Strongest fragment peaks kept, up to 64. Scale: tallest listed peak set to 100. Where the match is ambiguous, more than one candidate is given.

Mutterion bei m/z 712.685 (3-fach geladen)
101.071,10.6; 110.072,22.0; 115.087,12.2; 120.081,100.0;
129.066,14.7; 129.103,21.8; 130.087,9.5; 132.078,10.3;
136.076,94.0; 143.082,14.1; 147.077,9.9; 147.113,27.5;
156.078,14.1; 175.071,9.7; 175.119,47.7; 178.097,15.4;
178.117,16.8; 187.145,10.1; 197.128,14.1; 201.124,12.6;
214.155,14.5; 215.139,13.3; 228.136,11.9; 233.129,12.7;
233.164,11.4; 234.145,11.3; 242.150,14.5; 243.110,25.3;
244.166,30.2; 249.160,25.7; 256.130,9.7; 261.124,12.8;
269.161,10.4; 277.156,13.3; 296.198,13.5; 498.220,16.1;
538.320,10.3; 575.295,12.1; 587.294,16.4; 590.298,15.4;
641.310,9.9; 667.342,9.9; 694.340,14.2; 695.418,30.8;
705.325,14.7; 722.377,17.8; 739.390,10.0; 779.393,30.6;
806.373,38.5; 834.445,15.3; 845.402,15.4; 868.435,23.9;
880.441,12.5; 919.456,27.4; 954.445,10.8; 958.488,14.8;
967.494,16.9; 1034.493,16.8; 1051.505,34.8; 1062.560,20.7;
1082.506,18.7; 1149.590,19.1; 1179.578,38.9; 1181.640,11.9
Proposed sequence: QIYDGFTFIGNTGPYEVSK
Confidence: 0.90
Mods: none
Protein: Translin-associated protein X (TSNAX, A0A8V0Y327)
Protein positions: 260-278
Species: Gallus gallus
Annotated peaks:
101.071,10.6 <a1>; 110.072,22.0 <n/a>; 115.087,12.2 <n/a>; 120.081,100.0 <imm F>;
129.066,14.7 <n/a>; 129.103,21.8 <y1-H2O>; 130.087,9.5 <y1-NH3>; 132.078,10.3 <n/a>;
136.076,94.0 <imm Y>; 143.082,14.1 <n/a>; 147.077,9.9 <n/a>; 147.113,27.5 <y1>;
156.078,14.1 <n/a>; 175.071,9.7 <n/a>; 175.119,47.7 <n/a>; 178.097,15.4 <n/a>;
178.117,16.8 <n/a>; 187.145,10.1 <n/a>; 197.128,14.1 <n/a>; 201.124,12.6 <n/a>;
214.155,14.5 <a2>; 215.139,13.3 <n/a>; 228.136,11.9 <n/a>; 233.129,12.7 <n/a>;
233.164,11.4 <n/a>; 234.145,11.3 <y2>; 242.150,14.5 <b2>; 243.110,25.3 <n/a>;
244.166,30.2 <n/a>; 249.160,25.7 <n/a>; 256.130,9.7 <internal-TGP>; 261.124,12.8 <n/a>;
269.161,10.4 <n/a>; 277.156,13.3 <n/a>; 296.198,13.5 <n/a>; 498.220,16.1 <n/a>;
538.320,10.3 <n/a>; 575.295,12.1 <n/a>; 587.294,16.4 <n/a>; 590.298,15.4 <n/a>;
641.310,9.9 <n/a>; 667.342,9.9 <n/a>; 694.340,14.2 <n/a>; 695.418,30.8 <n/a>;
705.325,14.7 <n/a>; 722.377,17.8 <y6>; 739.390,10.0 <n/a>; 779.393,30.6 <y7>;
806.373,38.5 <n/a>; 834.445,15.3 <n/a>; 845.402,15.4 <n/a>; 868.435,23.9 <n/a>;
880.441,12.5 <y8>; 919.456,27.4 <n/a>; 954.445,10.8 <b8-H2O>; 958.488,14.8 <n/a>;
967.494,16.9 <n/a>; 1034.493,16.8 <n/a>; 1051.505,34.8 <y10>; 1062.560,20.7 <n/a>;
1082.506,18.7 <n/a>; 1149.590,19.1 <n/a>; 1179.578,38.9 <n/a>; 1181.640,11.9 <n/a>

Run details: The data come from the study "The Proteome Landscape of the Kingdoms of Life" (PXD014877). Conditions of this sample: organism: Gallus gallus; fraction: high-pH fraction 7. Proteins were proteolysed with trypsin. The spectra come from Q Exactive, and fragmentation was by HCD.